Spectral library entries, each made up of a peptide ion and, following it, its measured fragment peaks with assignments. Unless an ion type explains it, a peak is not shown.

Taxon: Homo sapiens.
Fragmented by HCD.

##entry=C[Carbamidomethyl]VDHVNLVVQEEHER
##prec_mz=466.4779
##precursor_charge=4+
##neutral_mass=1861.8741
101.072 <28.9> <imm(Q)>
102.056 <100.0> <imm(E)>
110.072 <47.1> <imm(H)>
133.043 <25.0> <a1+>
175.120 <84.4> <y1+>
200.140 <24.2> <int NL-CO>
228.134 <42.5> <int NL>
232.112 <57.3> <a2+>
253.095 <21.6> <int DH>
304.161 <27.1> <y2+>
363.154 <26.9> <b6++>
405.181 <37.2> <y6-H2O++>
405.676 <63.9> <y6-NH3++>
441.223 <40.0> <y3+>
463.721 <59.2> <y7++>
512.193 <31.5> <b4+>
570.264 <35.0> <y4+>
699.307 <77.5> <y5+>
708.278 <22.4> <b6-NH3+>
725.305 <22.0> <b6+>
827.365 <53.3> <y6+>
838.391 <25.0> <b7+>
926.431 <41.0> <y7+>
//
Confidence in the match: 99%

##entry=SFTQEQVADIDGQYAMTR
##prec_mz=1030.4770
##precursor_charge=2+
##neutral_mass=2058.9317
120.081 <12.1> <imm(F)>
136.076 <9.2> <imm(Y)>
175.120 <15.5> <y1+>
207.113 <23.4> <a2+>
230.113 <29.3> <int TQ>
235.108 <17.0> <b2+>
258.109 <15.6> <int QE>
276.166 <16.6> <y2+>
318.146 <10.6> <b3-H2O+>
359.156 <15.8> <int TQE>
407.209 <23.6> <y3+>
446.203 <12.2> <b4-H2O+>
478.245 <19.8> <y4+>
575.248 <17.3> <b5-H2O+>
593.260 <21.4> <b5+>
641.315 <14.3> <y5+>
703.304 <12.8> <b6-H2O+>
704.295 <8.8> <b6-NH3+>
721.317 <15.1> <b6+>
802.380 <15.1> <b7-H2O+>
803.358 <10.7> <b7-NH3+>
820.383 <17.6> <b7+>
826.390 <58.1> <y7+>
924.390 <8.7> <y8-NH3+>
941.417 <100.0> <y8+>
1054.500 <52.8> <y9+>
1169.527 <50.5> <y10+>
1240.565 <87.7> <y11+>
1339.635 <29.7> <y12+>
//
Confidence in the match: 99%

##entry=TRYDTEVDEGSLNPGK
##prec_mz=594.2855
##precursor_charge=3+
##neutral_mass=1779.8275
102.056 <32.7> <imm(E)>
129.103 <16.0> <y1-H2O+>
130.086 <7.7> <y1-NH3+>
136.076 <35.5> <imm(Y)>
147.113 <18.0> <y1+>
204.135 <12.7> <y2+>
215.103 <13.5> <int VD>
217.082 <15.6> <int DT>
241.130 <7.5> <b2-NH3+>
245.077 <22.1> <int DE>
301.188 <87.9> <y3+>
374.667 <8.8> <b6-H2O++>
415.232 <15.3> <y4+>
528.315 <11.7> <y5+>
536.248 <19.2> <b4+>
615.349 <12.5> <y6+>
619.282 <7.9> <b5-H2O+>
637.295 <16.9> <b5+>
672.369 <47.8> <y7+>
738.342 <13.9> <a6+>
766.338 <100.0> <b6+>
801.415 <13.6> <y8+>
837.414 <7.9> <a7+>
865.407 <22.4> <b7+>
916.438 <26.7> <y9+>
980.434 <24.4> <b8+>
//
Confidence in the match: 99%